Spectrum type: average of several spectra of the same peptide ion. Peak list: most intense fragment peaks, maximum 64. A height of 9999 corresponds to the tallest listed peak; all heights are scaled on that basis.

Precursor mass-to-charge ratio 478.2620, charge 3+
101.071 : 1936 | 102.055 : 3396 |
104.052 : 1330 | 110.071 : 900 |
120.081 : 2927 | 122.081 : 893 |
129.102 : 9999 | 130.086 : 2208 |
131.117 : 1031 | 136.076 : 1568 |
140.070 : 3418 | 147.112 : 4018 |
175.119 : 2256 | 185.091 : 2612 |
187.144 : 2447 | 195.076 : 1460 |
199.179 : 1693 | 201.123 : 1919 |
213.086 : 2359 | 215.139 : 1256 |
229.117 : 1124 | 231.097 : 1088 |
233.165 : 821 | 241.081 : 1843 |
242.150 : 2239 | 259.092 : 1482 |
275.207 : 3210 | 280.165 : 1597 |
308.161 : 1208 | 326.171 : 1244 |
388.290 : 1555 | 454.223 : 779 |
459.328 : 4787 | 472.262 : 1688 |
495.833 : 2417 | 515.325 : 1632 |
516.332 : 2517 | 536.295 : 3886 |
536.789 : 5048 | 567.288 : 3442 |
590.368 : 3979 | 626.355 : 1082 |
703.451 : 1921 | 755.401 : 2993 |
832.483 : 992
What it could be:
#1 ETLQEELMALKK: high
Modifications: none
Monoisotopic mass: 1431.7643 Da
Bond coverage: 7 of 11
Protein's organism: Homo sapiens
Residues whose order the peaks leave open: E1-T2, L3-E6
Peak annotations:
| m/z | ion |
|---|---|
| 101.071 | immonium Q |
| 102.055 | a1 |
| 104.052 | immonium M |
| 129.102 | y1-H2O |
| 130.086 | y1-NH3 |
| 147.112 | y1 |
| 187.144 | internal TL-CO |
| 213.086 | b2-H2O |
| 215.139 | internal TL |
| 231.097 | b2 |
| 241.081 | internal EE-H2O |
| 242.150 | internal LQ |
| 259.092 | internal EE |
| 275.207 | y2 |
| 326.171 | b3-H2O |
| 388.290 | y3 |
| 454.223 | b4-H2O |
| 459.328 | y4 |
| 472.262 | prec-H2O^3 |
| 536.295 | y9-H2O^2 |
| 536.789 | y9-NH3^2 |
| 590.368 | y5 |
| 703.451 | y6 |

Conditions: Sample species: Homo sapiens. Which fragmentation method? HCD.